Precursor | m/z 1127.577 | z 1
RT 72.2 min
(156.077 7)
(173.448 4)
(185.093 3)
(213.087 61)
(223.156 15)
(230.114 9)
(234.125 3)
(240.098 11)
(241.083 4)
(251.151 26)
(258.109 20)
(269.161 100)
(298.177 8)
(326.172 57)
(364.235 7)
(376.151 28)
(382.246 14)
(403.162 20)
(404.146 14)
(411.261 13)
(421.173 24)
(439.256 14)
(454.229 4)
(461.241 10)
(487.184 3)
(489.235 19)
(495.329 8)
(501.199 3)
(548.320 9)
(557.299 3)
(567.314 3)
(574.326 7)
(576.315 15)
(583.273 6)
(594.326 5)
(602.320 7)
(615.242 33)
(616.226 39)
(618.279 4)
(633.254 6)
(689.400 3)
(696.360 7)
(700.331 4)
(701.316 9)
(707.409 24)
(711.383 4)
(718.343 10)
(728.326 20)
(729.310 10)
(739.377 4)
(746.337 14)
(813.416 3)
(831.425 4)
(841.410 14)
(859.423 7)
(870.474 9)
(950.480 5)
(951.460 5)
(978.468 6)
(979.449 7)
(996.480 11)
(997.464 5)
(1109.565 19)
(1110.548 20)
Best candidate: QEYPDLIHI
Reliability: 0.99
PTMs: none | Explained intensity: 76% | Cleavages seen: 6 of 8 | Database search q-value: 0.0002 | Measured neutral mass: 1126.570 Da
Fragment matches: 185.093 -> int(PD-CO) | 213.087 -> int(PD) | 230.114 -> a2 | 251.151 -> y2-H2O | 258.109 -> b2 | 269.161 -> y2 | 326.172 -> int(PDL) | 364.235 -> y3-H2O | 376.151 -> int(YPD) | 382.246 -> y3 | 421.173 -> b3 | 439.256 -> int(PDLI) | 489.235 -> int(YPDL) | 495.329 -> y4 | 501.199 -> b4-NH3 | 576.315 -> int(PDLIH) | 615.242 -> b5-H2O | 616.226 -> b5-NH3 | 633.254 -> b5 | 689.400 -> y6-H2O | 707.409 -> y6 | 718.343 -> a6 | 728.326 -> b6-H2O | 729.310 -> b6-NH3 | 746.337 -> b6 | 831.425 -> a7 | 841.410 -> b7-H2O | 859.423 -> b7 | 870.474 -> y7 | 978.468 -> b8-H2O | 979.449 -> b8-NH3 | 996.480 -> b8 | 1109.565 -> parent-H2O | 1110.548 -> parent-NH3

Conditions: Sampled organism(s): Homo sapiens. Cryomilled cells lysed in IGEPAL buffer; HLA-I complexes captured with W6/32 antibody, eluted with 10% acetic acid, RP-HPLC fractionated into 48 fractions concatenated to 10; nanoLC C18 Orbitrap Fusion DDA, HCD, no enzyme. The peptides under study were measured in the absence of a protease digestion step. Source instrument: Orbitrap Fusion.